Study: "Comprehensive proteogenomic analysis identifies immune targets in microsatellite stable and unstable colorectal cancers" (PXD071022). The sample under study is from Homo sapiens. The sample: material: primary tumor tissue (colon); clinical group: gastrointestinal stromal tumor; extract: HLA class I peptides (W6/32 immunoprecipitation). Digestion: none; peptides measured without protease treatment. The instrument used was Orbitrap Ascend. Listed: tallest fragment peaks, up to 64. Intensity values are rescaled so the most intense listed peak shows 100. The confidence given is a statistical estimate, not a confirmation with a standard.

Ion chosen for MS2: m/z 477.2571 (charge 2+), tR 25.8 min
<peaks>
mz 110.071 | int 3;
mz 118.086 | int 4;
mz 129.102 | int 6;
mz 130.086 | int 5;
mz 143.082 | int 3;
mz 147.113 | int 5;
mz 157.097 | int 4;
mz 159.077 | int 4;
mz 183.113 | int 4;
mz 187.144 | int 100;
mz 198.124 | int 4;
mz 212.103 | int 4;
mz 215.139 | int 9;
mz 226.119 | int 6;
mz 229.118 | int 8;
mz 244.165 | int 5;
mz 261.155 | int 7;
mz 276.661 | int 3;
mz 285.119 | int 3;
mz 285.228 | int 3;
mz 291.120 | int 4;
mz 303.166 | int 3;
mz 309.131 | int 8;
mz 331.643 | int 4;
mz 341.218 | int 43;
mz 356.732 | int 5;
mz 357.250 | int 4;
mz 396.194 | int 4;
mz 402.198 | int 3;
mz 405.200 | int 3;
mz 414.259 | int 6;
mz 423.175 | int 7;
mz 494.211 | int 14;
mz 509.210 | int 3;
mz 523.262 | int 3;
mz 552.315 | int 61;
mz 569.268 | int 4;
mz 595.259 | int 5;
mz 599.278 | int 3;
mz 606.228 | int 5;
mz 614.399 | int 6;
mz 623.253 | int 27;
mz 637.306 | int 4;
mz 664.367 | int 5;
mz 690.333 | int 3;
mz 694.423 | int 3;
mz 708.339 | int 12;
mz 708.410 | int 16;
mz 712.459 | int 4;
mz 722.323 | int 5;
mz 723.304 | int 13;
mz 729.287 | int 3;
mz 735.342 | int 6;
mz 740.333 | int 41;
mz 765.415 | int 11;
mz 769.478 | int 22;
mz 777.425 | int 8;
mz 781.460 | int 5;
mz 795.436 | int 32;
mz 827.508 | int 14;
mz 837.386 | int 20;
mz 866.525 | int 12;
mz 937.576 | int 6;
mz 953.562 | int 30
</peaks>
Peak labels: 147.113 (y1+); 244.165 (y2+); 341.218 (y3+); 552.315 (y5+); 276.661 (y5++); 708.410 (y7+); 795.436 (y8+); 159.077 (b2+); 402.198 (b5+); 129.102 (y1-H2O+); 130.086 (y1-NH3+); 777.425 (y8-H2O+); 285.119 (b4-H2O+)
Suggested sequence: ASSGVPNPPK
Chance of being right: 99%
Alternatives: nothing close
Modifications: none | Mass error: +1.9 ppm | Intensity explained: 28% | Bond coverage: 6 of 9 | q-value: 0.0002
Probable co-eluting peptide: TINGHNAEV, charge 2, m/z 477.74; its peaks: 118.086 (y1+); 215.139 (b2+); 523.262 (b5+); 569.268 (y5+); 637.306 (b6+); 708.339 (b7+); 740.333 (y7+); 837.386 (b8+)